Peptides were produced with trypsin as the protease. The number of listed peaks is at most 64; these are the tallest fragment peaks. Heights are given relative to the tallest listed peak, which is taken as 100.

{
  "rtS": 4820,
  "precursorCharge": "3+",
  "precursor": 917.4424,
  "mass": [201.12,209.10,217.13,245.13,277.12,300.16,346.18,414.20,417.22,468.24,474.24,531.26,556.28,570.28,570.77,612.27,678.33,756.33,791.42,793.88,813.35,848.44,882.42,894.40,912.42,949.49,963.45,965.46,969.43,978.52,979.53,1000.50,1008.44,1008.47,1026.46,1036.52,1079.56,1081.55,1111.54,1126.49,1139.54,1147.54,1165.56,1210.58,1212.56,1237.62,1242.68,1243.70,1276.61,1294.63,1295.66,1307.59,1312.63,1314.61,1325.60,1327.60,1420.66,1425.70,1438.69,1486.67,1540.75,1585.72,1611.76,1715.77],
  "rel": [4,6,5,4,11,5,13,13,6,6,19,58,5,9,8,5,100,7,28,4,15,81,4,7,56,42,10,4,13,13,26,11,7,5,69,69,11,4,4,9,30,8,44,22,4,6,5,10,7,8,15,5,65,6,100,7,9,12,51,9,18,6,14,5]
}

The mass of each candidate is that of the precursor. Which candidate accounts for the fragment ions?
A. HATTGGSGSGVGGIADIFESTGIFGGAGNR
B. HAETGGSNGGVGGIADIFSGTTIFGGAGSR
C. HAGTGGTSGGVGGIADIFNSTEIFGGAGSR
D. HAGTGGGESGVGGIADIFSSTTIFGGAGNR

A, HATTGGSGSGVGGIADIFESTGIFGGAGNR. Matched b and y ion counts: 26 for A, 2 for B, 2 for C and 7 for D.

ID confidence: 0.99
Peak assignments: 209.10 = b2+, 277.12 = internal-FE, 300.16 = internal-IAD, 346.18 = y3+, 417.22 = y4+, 474.24 = y5+, 531.26 = y6+, 570.28 = b14++, 612.27 = b7+, 678.33 = y7+, 756.33 = b9+, 791.42 = y8+, 813.35 = b10+, 848.44 = y9+, 894.40 = b11-H2O+, 912.42 = b11+, 949.49 = y10+, 969.43 = b12+, 1008.44 = b13-H2O+, 1026.46 = b13+, 1036.52 = y11+, 1111.54 = a14+, 1139.54 = b14+, 1147.54 = y12-H2O+, 1165.56 = y12+, 1210.58 = b15+, 1212.56 = y27-NH3++, 1294.63 = y13-H2O+, 1307.59 = b16-H2O+, 1312.63 = y13+, 1325.60 = b16+, 1420.66 = b17-H2O+, 1425.70 = y14+, 1438.69 = b17+, 1540.75 = y15+, 1611.76 = y16+